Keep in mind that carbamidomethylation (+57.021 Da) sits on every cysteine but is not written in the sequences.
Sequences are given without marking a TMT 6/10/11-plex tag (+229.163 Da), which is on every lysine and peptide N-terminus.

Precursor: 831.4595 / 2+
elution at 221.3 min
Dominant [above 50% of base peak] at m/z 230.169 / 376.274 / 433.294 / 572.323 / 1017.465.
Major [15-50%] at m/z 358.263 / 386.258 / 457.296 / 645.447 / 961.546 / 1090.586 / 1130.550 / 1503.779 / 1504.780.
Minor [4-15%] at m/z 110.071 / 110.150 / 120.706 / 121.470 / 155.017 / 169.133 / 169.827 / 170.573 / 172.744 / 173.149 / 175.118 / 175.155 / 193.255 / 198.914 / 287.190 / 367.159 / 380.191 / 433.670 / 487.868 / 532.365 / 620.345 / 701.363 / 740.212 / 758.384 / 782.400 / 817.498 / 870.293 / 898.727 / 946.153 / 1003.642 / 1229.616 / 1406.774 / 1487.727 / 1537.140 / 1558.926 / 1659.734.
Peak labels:
376.274,y1 +K
433.294,y2 +G
532.365,y3 +V
645.447,y4 +L
817.498,y6 +GD
961.546,y8 +GS
1090.586,y9 +E
287.190,b1 +G
386.258,b2 +V
457.296,b3 +A
572.323,b4 +D
701.363,b5 +E
758.384,b6 +G
1017.465,b9 +SGD
1130.550,b10 +L
1229.616,b11 +V
358.263,a2
230.169,whole tag
Match: GVADEGSGDLVGK (near certain, 99%)
Molecular formula: C65[13C]8H122N16[15N]2O25
Calculated monoisotopic mass: 1660.9038 Da
Explained intensity: 70%
Backbone bonds with an ion: 11 of 12
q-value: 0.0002
Source protein: RING-type domain-containing protein (CHLRE_03g158400v5, A0A2K3DW76)
Residues: 677-689
Taxon: Chlamydomonas reinhardtii

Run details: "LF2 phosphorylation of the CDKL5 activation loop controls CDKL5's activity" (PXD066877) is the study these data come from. The sample comes from Chlamydomonas reinhardtii. Conditions of this sample: method: TMT 6-plex, Q Exactive Plus. Protease for the digest: trypsin. MS2 fragmentation method: HCD.